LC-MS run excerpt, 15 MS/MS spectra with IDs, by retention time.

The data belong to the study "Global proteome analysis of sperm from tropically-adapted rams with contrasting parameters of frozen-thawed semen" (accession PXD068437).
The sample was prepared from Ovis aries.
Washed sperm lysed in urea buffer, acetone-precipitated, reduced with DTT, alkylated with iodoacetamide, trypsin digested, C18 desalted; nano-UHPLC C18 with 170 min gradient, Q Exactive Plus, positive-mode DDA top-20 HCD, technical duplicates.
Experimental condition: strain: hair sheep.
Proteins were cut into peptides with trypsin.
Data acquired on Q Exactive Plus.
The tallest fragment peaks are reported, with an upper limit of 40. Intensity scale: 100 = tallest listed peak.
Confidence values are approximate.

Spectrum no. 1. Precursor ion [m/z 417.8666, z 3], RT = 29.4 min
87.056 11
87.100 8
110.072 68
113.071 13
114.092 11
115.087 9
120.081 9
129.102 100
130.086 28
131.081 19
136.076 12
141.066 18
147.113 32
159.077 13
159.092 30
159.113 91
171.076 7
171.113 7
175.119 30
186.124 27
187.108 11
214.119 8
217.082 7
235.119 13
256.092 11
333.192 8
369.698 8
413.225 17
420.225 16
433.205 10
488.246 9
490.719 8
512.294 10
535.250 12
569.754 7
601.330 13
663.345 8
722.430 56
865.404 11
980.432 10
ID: LGTDSDKDSWK, 0.99
Formula: C53H82N14O21
Theoretical neutral mass: 1250.5779 Da
Share of listed intensity explained: 36%
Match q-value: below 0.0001
Fragment annotation:
87.056 11 none
87.100 8 none
110.072 68 none
113.071 13 none
114.092 11 none
115.087 9 none
120.081 9 none
129.102 100 y1-H2O
130.086 28 y1-NH3
131.081 19 none
136.076 12 none
141.066 18 none
147.113 32 y1
159.077 13 none
159.092 30 imm(W)
159.113 91 none
171.076 7 none
171.113 7 b2
175.119 30 none
186.124 27 none
187.108 11 none
214.119 8 none
217.082 7 none
235.119 13 none
256.092 11 none
333.192 8 y2
369.698 8 none
413.225 17 none
420.225 16 y3
433.205 10 y7^2
488.246 9 none
490.719 8 y8^2
512.294 10 none
535.250 12 y4
569.754 7 y10^2
601.330 13 none
663.345 8 y5
722.430 56 none
865.404 11 y7
980.432 10 y8

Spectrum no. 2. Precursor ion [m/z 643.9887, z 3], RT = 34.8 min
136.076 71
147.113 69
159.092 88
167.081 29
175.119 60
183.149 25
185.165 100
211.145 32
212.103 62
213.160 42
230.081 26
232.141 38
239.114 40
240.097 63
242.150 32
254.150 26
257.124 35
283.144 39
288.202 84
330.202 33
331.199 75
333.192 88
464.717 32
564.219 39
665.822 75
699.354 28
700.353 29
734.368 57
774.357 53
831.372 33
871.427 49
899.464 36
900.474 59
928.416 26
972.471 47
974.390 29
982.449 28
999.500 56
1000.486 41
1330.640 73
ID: VLQQMPNFTHTNTSPSK, 0.90
Formula: C83H132N24O27S
Theoretical neutral mass: 1928.9414 Da
Share of listed intensity explained: 30%
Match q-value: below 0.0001
Fragment annotation:
136.076 71 none
147.113 69 y1
159.092 88 none
167.081 29 none
175.119 60 none
183.149 25 none
185.165 100 a2
211.145 32 none
212.103 62 none
213.160 42 b2
230.081 26 none
232.141 38 none
239.114 40 none
240.097 63 none
242.150 32 none
254.150 26 none
257.124 35 none
283.144 39 none
288.202 84 none
330.202 33 none
331.199 75 y3
333.192 88 none
464.717 32 none
564.219 39 none
665.822 75 y12^2
699.354 28 none
700.353 29 none
734.368 57 y7
774.357 53 none
831.372 33 none
871.427 49 y8
899.464 36 none
900.474 59 none
928.416 26 none
972.471 47 y9
974.390 29 none
982.449 28 none
999.500 56 none
1000.486 41 none
1330.640 73 y12

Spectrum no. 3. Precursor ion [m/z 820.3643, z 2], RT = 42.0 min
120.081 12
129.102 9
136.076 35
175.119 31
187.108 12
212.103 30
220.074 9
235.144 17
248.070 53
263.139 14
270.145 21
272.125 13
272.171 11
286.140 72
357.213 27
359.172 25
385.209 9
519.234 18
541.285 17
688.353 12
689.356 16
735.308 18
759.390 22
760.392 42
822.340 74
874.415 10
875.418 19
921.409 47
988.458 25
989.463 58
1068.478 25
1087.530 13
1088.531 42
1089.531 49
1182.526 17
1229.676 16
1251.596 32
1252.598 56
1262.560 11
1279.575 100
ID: SC(+57.02)LPNFVSSESC(+57.02)PR, 0.99
Formula: C67H106N20O24S2
Theoretical neutral mass: 1638.7130 Da
Share of listed intensity explained: 39%
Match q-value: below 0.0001
Fragment annotation:
120.081 12 imm(F)
129.102 9 none
136.076 35 none
175.119 31 y1
187.108 12 none
212.103 30 none
220.074 9 a2
235.144 17 none
248.070 53 b2
263.139 14 none
270.145 21 none
272.125 13 none
272.171 11 y2
286.140 72 none
357.213 27 none
359.172 25 internal PNF
385.209 9 none
519.234 18 y4
541.285 17 none
688.353 12 none
689.356 16 none
735.308 18 y6
759.390 22 none
760.392 42 none
822.340 74 y7
874.415 10 none
875.418 19 none
921.409 47 y8
988.458 25 none
989.463 58 none
1068.478 25 y9
1087.530 13 none
1088.531 42 none
1089.531 49 none
1182.526 17 y10
1229.676 16 none
1251.596 32 none
1252.598 56 none
1262.560 11 none
1279.575 100 y11

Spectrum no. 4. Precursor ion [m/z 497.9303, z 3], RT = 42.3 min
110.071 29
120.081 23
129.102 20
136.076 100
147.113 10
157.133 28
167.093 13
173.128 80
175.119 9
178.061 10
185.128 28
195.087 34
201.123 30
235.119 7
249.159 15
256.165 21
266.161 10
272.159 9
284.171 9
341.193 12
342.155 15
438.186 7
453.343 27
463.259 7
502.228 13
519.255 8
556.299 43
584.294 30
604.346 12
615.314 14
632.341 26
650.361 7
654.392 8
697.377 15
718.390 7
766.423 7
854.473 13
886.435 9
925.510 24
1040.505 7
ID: KFENIYIGWGHK, 0.99
Formula: C72H102N18O17
Theoretical neutral mass: 1490.7670 Da
Share of listed intensity explained: 42%
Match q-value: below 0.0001
Fragment annotation:
110.071 29 imm(H)
120.081 23 imm(F)
129.102 20 y1-H2O
136.076 100 imm(Y)
147.113 10 y1
157.133 28 none
167.093 13 none
173.128 80 none
175.119 9 none
178.061 10 none
185.128 28 none
195.087 34 none
201.123 30 none
235.119 7 none
249.159 15 none
256.165 21 none
266.161 10 y2-H2O
272.159 9 none
284.171 9 y2
341.193 12 y3
342.155 15 none
438.186 7 internal GWGH
453.343 27 none
463.259 7 none
502.228 13 b4-NH3
519.255 8 b4
556.299 43 none
584.294 30 y5
604.346 12 a5
615.314 14 b5-NH3
632.341 26 b5
650.361 7 none
654.392 8 none
697.377 15 y6
718.390 7 none
766.423 7 none
854.473 13 none
886.435 9 none
925.510 24 none
1040.505 7 none
Likely co-fragmented peptide: SLALAIAAEHKLEK (3+), giving 201.123 (b2), 272.159 (b3), 654.392 (y5), 854.473 (y7), 925.510 (y8)

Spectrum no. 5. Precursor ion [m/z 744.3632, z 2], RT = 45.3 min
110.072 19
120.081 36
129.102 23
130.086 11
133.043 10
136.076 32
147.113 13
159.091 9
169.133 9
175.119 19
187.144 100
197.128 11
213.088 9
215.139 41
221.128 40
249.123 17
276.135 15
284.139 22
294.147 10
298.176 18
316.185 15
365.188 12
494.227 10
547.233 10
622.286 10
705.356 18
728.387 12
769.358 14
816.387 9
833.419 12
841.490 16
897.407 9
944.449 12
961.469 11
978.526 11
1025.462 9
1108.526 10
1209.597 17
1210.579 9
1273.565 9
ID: TITFQQFQEAM(+15.99)K, 0.99
Formula: C66H102N16O21S
Theoretical neutral mass: 1486.7126 Da
Share of listed intensity explained: 66%
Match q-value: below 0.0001
Fragment annotation:
110.072 19 none
120.081 36 imm(F)
129.102 23 y1-H2O
130.086 11 y1-NH3
133.043 10 none
136.076 32 none
147.113 13 y1
159.091 9 none
169.133 9 none
175.119 19 none
187.144 100 a2
197.128 11 b2-H2O
213.088 9 none
215.139 41 b2
221.128 40 internal TF-CO
249.123 17 internal TF
276.135 15 y2-H2O
284.139 22 none
294.147 10 y2
298.176 18 b3-H2O
316.185 15 b3
365.188 12 y3
494.227 10 y4
547.233 10 none
622.286 10 y5
705.356 18 y6-CH4SO
728.387 12 none
769.358 14 y6
816.387 9 none
833.419 12 y7-CH4SO
841.490 16 none
897.407 9 y7
944.449 12 none
961.469 11 y8-CH4SO
978.526 11 none
1025.462 9 y8
1108.526 10 none
1209.597 17 none
1210.579 9 none
1273.565 9 y10

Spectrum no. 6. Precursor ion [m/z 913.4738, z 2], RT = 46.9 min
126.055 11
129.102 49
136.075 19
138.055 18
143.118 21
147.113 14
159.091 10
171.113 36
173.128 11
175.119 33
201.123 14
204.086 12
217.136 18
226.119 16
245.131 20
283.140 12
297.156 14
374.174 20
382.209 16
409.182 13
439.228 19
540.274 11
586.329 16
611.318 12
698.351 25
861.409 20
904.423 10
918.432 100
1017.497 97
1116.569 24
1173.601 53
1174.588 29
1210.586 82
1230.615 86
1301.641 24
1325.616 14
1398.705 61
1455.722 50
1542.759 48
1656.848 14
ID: AVLSGPAGGVVGYSATTYR, 0.99
Formula: C81H128N22O26
Theoretical neutral mass: 1824.9370 Da
Share of listed intensity explained: 69%
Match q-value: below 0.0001
Fragment annotation:
126.055 11 none
129.102 49 none
136.075 19 imm(Y)
138.055 18 none
143.118 21 a2
147.113 14 none
159.091 10 none
171.113 36 b2
173.128 11 internal LS-CO
175.119 33 y1
201.123 14 internal LS
204.086 12 none
217.136 18 none
226.119 16 internal GPA
245.131 20 none
283.140 12 internal GPAG
297.156 14 none
374.174 20 none
382.209 16 internal PAGGV
409.182 13 none
439.228 19 y3
540.274 11 y4
586.329 16 none
611.318 12 y5
698.351 25 y6
861.409 20 y7
904.423 10 none
918.432 100 y8
1017.497 97 y9
1116.569 24 y10
1173.601 53 y11
1174.588 29 none
1210.586 82 none
1230.615 86 y12
1301.641 24 y13
1325.616 14 none
1398.705 61 y14
1455.722 50 y15
1542.759 48 y16
1656.848 14 none

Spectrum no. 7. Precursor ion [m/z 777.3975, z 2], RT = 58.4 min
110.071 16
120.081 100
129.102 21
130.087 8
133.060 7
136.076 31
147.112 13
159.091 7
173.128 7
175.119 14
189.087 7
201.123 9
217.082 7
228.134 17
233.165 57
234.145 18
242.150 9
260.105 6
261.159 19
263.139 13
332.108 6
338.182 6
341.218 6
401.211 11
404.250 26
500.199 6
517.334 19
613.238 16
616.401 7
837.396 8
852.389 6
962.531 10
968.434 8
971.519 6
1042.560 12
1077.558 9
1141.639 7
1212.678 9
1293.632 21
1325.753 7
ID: FLSEDSVC(+57.02)VLGISK, 0.99
Formula: C68H112N16O23S
Theoretical neutral mass: 1552.7807 Da
Share of listed intensity explained: 62%
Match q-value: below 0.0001
Fragment annotation:
110.071 16 none
120.081 100 imm(F)
129.102 21 y1-H2O
130.087 8 y1-NH3
133.060 7 none
136.076 31 none
147.112 13 y1
159.091 7 none
173.128 7 internal LS-CO
175.119 14 none
189.087 7 internal SE-CO
201.123 9 internal LS
217.082 7 internal SE
228.134 17 none
233.165 57 a2
234.145 18 y2
242.150 9 none
260.105 6 internal VC(+57.02)
261.159 19 b2
263.139 13 none
332.108 6 internal SED
338.182 6 none
341.218 6 none
401.211 11 none
404.250 26 y4
500.199 6 none
517.334 19 y5
613.238 16 none
616.401 7 y6
837.396 8 none
852.389 6 none
962.531 10 y9
968.434 8 none
971.519 6 none
1042.560 12 none
1077.558 9 y10
1141.639 7 none
1212.678 9 none
1293.632 21 y12
1325.753 7 none

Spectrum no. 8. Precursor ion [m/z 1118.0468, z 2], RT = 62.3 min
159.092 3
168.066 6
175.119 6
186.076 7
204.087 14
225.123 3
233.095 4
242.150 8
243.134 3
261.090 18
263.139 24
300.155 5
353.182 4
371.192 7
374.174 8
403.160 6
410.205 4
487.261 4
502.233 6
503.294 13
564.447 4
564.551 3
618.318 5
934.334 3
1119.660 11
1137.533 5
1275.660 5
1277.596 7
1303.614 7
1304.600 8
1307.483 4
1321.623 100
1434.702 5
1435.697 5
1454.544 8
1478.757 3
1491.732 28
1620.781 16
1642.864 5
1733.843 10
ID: MELQLEGLPSSTTTEDNTLR, 0.99
Formula: C92H155N25O37S
Theoretical neutral mass: 2234.0736 Da
Share of listed intensity explained: 69%
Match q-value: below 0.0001
Fragment annotation:
159.092 3 none
168.066 6 none
175.119 6 y1
186.076 7 none
204.087 14 none
225.123 3 internal EL-H2O
233.095 4 a2
242.150 8 internal LQ
243.134 3 internal EL
261.090 18 b2
263.139 24 none
300.155 5 internal LEG
353.182 4 internal ELQ-H2O
371.192 7 internal ELQ
374.174 8 b3
403.160 6 none
410.205 4 none
487.261 4 none
502.233 6 b4
503.294 13 y4
564.447 4 none
564.551 3 none
618.318 5 y5
934.334 3 none
1119.660 11 none
1137.533 5 y10
1275.660 5 none
1277.596 7 none
1303.614 7 y12-H2O
1304.600 8 y12-NH3
1307.483 4 none
1321.623 100 y12
1434.702 5 y13
1435.697 5 y13 isotope
1454.544 8 none
1478.757 3 none
1491.732 28 y14
1620.781 16 y15
1642.864 5 none
1733.843 10 y16

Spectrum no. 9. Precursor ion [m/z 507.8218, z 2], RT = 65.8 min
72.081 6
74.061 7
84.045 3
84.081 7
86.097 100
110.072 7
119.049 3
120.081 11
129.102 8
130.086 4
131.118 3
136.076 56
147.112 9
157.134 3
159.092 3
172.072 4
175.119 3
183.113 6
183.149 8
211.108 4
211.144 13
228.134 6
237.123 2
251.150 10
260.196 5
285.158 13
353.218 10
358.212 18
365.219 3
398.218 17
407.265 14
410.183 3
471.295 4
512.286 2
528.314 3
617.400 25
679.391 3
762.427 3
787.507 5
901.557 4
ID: INGLPIFLK, 0.99
Formula: C50H83N11O11
Theoretical neutral mass: 1013.6274 Da
Share of listed intensity explained: 63%
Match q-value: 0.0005
Fragment annotation:
72.081 6 none
74.061 7 none
84.045 3 none
84.081 7 imm(K-NH3)
86.097 100 imm(L/I)
110.072 7 none
119.049 3 none
120.081 11 imm(F)
129.102 8 y1-H2O
130.086 4 y1-NH3
131.118 3 none
136.076 56 none
147.112 9 y1
157.134 3 none
159.092 3 none
172.072 4 internal NG
175.119 3 none
183.113 6 none
183.149 8 internal LP-CO
211.108 4 b2-NH3
211.144 13 internal LP
228.134 6 b2
237.123 2 none
251.150 10 none
260.196 5 y2
285.158 13 b3
353.218 10 none
358.212 18 internal PIF
365.219 3 none
398.218 17 none
407.265 14 y3
410.183 3 none
471.295 4 internal LPIF
512.286 2 none
528.314 3 none
617.400 25 y5
679.391 3 none
762.427 3 none
787.507 5 y7
901.557 4 y8

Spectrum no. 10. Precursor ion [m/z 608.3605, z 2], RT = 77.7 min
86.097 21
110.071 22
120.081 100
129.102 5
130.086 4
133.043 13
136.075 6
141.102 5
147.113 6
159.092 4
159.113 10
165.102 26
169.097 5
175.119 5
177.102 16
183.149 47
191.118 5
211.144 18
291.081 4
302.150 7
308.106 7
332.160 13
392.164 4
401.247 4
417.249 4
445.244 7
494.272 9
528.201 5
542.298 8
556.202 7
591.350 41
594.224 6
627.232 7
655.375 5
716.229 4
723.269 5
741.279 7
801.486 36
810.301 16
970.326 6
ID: GFPLPLPAYIK, 0.90
Formula: C62H94N12O13
Theoretical neutral mass: 1214.7063 Da
Share of listed intensity explained: 67%
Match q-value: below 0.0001
Fragment annotation:
86.097 21 imm(L/I)
110.071 22 none
120.081 100 imm(F)
129.102 5 y1-H2O
130.086 4 y1-NH3
133.043 13 none
136.075 6 imm(Y)
141.102 5 internal PA-CO
147.113 6 y1
159.092 4 none
159.113 10 none
165.102 26 none
169.097 5 internal PA
175.119 5 none
177.102 16 a2
183.149 47 internal PL-CO
191.118 5 none
211.144 18 internal PL
291.081 4 none
302.150 7 b3
308.106 7 none
332.160 13 internal PAY
392.164 4 none
401.247 4 y7^2
417.249 4 none
445.244 7 internal LPAY
494.272 9 b5-H2O
528.201 5 none
542.298 8 internal PLPAY
556.202 7 none
591.350 41 y5
594.224 6 none
627.232 7 none
655.375 5 none
716.229 4 none
723.269 5 none
741.279 7 none
801.486 36 y7
810.301 16 none
970.326 6 none

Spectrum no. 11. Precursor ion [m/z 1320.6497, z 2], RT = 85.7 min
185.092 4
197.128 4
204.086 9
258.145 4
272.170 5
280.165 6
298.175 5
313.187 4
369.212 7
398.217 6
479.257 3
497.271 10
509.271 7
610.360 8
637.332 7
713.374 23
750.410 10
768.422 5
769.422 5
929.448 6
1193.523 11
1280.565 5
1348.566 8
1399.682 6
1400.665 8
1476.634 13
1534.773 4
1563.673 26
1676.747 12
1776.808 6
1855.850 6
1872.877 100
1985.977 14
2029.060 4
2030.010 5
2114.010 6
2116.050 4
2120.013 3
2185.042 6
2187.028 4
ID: GTPSLAQLPVISGAGC(+57.02)AMSEPSWAPR, 0.90
Formula: C114H182N32O36S2
Theoretical neutral mass: 2639.2836 Da
Share of listed intensity explained: 76%
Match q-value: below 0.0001
Fragment annotation:
185.092 4 internal PS
197.128 4 internal PV
204.086 9 none
258.145 4 internal ISG
272.170 5 y2
280.165 6 internal PSL-H2O
298.175 5 internal PSL
313.187 4 internal LAQ
369.212 7 internal PSLA
398.217 6 none
479.257 3 none
497.271 10 internal PSLAQ
509.271 7 b6-H2O
610.360 8 none
637.332 7 b7-H2O
713.374 23 y6
750.410 10 b8-H2O
768.422 5 b8
769.422 5 none
929.448 6 y8
1193.523 11 none
1280.565 5 none
1348.566 8 y12
1399.682 6 none
1400.665 8 none
1476.634 13 y14
1534.773 4 none
1563.673 26 y15
1676.747 12 y16
1776.808 6 none
1855.850 6 y18-NH3
1872.877 100 y18
1985.977 14 y19
2029.060 4 none
2030.010 5 none
2114.010 6 y20
2116.050 4 none
2120.013 3 none
2185.042 6 y21
2187.028 4 none

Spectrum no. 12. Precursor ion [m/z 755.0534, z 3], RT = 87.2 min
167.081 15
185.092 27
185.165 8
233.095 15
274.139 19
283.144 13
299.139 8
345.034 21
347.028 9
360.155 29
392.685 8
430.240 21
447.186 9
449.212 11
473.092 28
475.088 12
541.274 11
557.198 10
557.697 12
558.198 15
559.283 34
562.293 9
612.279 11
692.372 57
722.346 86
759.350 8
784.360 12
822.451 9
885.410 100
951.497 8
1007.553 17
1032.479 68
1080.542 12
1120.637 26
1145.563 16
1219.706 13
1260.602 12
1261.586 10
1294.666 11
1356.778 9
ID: EMPSAYDLHVLTTIPGLSYR, 0.90
Formula: C102H159N25O31S
Theoretical neutral mass: 2262.1355 Da
Share of listed intensity explained: 15%
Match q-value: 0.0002
Fragment annotation:
167.081 15 none
185.092 27 none
185.165 8 none
233.095 15 a2
274.139 19 none
283.144 13 none
299.139 8 none
345.034 21 none
347.028 9 none
360.155 29 none
392.685 8 none
430.240 21 none
447.186 9 none
449.212 11 none
473.092 28 none
475.088 12 none
541.274 11 none
557.198 10 none
557.697 12 none
558.198 15 none
559.283 34 none
562.293 9 none
612.279 11 none
692.372 57 y6
722.346 86 none
759.350 8 none
784.360 12 none
822.451 9 none
885.410 100 none
951.497 8 none
1007.553 17 y9
1032.479 68 none
1080.542 12 none
1120.637 26 y10
1145.563 16 none
1219.706 13 y11
1260.602 12 none
1261.586 10 none
1294.666 11 none
1356.778 9 none

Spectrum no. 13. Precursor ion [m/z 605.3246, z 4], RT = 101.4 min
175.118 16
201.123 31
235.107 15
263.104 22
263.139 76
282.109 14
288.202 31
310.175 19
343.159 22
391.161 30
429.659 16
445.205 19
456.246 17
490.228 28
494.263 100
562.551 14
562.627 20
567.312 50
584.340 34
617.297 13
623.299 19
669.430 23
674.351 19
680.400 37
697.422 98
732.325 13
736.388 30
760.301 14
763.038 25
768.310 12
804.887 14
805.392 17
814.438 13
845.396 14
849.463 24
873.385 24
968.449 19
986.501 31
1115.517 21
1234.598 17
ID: KILDNLIFDLSC(+57.02)HIIEPSYK, 0.90
Formula: C111H176N26O32S
Theoretical neutral mass: 2417.2665 Da
Share of listed intensity explained: 55%
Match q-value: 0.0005
Fragment annotation:
175.118 16 none
201.123 31 internal LS
235.107 15 internal FD-CO
263.104 22 internal FD
263.139 76 none
282.109 14 none
288.202 31 none
310.175 19 y2
343.159 22 internal LDN
391.161 30 none
429.659 16 none
445.205 19 none
456.246 17 internal ILDN
490.228 28 none
494.263 100 y4
562.551 14 none
562.627 20 none
567.312 50 b5-NH3
584.340 34 b5
617.297 13 y10^2
623.299 19 y5
669.430 23 a6
674.351 19 none
680.400 37 b6-NH3
697.422 98 b6
732.325 13 none
736.388 30 y6
760.301 14 none
763.038 25 none
768.310 12 none
804.887 14 y13^2
805.392 17 y13^2 isotope
814.438 13 none
845.396 14 none
849.463 24 y7
873.385 24 none
968.449 19 none
986.501 31 none
1115.517 21 none
1234.598 17 none

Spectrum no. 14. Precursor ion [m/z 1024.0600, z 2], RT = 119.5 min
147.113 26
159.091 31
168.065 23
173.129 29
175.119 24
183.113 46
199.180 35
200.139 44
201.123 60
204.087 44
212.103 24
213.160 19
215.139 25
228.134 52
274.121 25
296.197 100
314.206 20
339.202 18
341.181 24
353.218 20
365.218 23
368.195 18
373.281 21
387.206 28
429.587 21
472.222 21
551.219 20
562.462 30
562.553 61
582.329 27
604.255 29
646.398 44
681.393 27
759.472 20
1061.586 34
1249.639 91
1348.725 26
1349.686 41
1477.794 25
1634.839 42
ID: VTIVGTGAVGMAC(+57.02)AIC(+57.02)ILLK, 0.99
Formula: C89H159N23O25S3
Theoretical neutral mass: 2046.1040 Da
Share of listed intensity explained: 55%
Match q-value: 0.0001
Fragment annotation:
147.113 26 y1
159.091 31 none
168.065 23 none
173.129 29 a2
175.119 24 none
183.113 46 b2-H2O
199.180 35 none
200.139 44 none
201.123 60 b2
204.087 44 none
212.103 24 none
213.160 19 internal IV
215.139 25 internal TI
228.134 52 internal GAV
274.121 25 internal IC(+57.02)
296.197 100 b3-H2O
314.206 20 b3
339.202 18 none
341.181 24 none
353.218 20 none
365.218 23 none
368.195 18 none
373.281 21 y3
387.206 28 internal IC(+57.02)I
429.587 21 none
472.222 21 none
551.219 20 none
562.462 30 none
562.553 61 none
582.329 27 none
604.255 29 none
646.398 44 y5
681.393 27 b8-H2O
759.472 20 y6
1061.586 34 y9
1249.639 91 y11
1348.725 26 y12
1349.686 41 none
1477.794 25 none
1634.839 42 y16

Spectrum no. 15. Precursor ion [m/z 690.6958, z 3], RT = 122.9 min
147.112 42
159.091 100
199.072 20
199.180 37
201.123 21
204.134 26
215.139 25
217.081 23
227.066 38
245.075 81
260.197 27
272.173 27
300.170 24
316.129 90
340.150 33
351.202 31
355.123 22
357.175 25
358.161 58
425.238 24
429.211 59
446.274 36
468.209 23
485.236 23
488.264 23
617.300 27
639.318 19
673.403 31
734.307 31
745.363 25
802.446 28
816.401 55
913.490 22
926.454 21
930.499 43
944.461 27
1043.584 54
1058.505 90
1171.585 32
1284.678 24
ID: FNDGVFAYIIQENLWLK, 0.90
Formula: C100H144N22O26
Theoretical neutral mass: 2069.0622 Da
Share of listed intensity explained: 30%
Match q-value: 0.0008
Fragment annotation:
147.112 42 y1
159.091 100 imm(W)
199.072 20 none
199.180 37 none
201.123 21 none
204.134 26 none
215.139 25 none
217.081 23 none
227.066 38 none
245.075 81 none
260.197 27 y2
272.173 27 none
300.170 24 none
316.129 90 none
340.150 33 none
351.202 31 none
355.123 22 none
357.175 25 internal ENL
358.161 58 none
425.238 24 none
429.211 59 none
446.274 36 y3
468.209 23 none
485.236 23 internal IQEN
488.264 23 none
617.300 27 none
639.318 19 none
673.403 31 y5
734.307 31 b7-NH3
745.363 25 none
802.446 28 y6
816.401 55 none
913.490 22 none
926.454 21 none
930.499 43 y7
944.461 27 none
1043.584 54 y8
1058.505 90 none
1171.585 32 none
1284.678 24 none
Likely co-fragmented peptide: EDLIWELLNQAQEHFGK (3+), giving 204.134 (y2), 245.075 (b2), 351.202 (y3), 358.161 (b3), 617.300 (y5), 745.363 (y6), 816.401 (y7), 944.461 (y8), 1171.585 (y10)